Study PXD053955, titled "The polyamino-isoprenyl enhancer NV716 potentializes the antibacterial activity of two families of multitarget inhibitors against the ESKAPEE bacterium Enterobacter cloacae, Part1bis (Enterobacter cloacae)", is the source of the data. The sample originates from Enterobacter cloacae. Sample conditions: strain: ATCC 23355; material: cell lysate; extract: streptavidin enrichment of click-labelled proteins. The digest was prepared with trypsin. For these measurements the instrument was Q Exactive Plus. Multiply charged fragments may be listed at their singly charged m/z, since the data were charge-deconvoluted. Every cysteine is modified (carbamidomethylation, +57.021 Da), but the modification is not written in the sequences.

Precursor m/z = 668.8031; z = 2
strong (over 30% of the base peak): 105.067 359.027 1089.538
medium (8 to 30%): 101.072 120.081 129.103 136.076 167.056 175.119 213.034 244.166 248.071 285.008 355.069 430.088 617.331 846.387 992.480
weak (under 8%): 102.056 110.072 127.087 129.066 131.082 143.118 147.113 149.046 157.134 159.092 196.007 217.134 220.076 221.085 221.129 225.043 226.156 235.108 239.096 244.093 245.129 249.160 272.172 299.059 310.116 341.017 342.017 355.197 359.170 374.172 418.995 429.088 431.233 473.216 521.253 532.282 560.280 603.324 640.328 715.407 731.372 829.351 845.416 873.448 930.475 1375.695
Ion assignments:
147.113	y1 +K
244.166	y2 +P
617.331	y5 +PFE
731.372	y6 +N
845.416	y7 +N
992.480	y8 +F
1089.538	y9 +P
248.071	b2 +SC
129.103	y1-18
226.156	y2-18
355.197	y3-18
220.076	a2
359.170	int(PFN)
374.172	int(PFE)
473.216	int(PFNN)
102.056	immonium E
120.081	immonium F
Potential peptides:
1. SCPFNNPFEPK: 0.99
Elemental formula: C60H85N15O18S | Precursor mass error: -0.1 ppm | Protein's organism: Enterobacter cloacae | Residues whose order the peaks leave open: S1-C2, P7-E9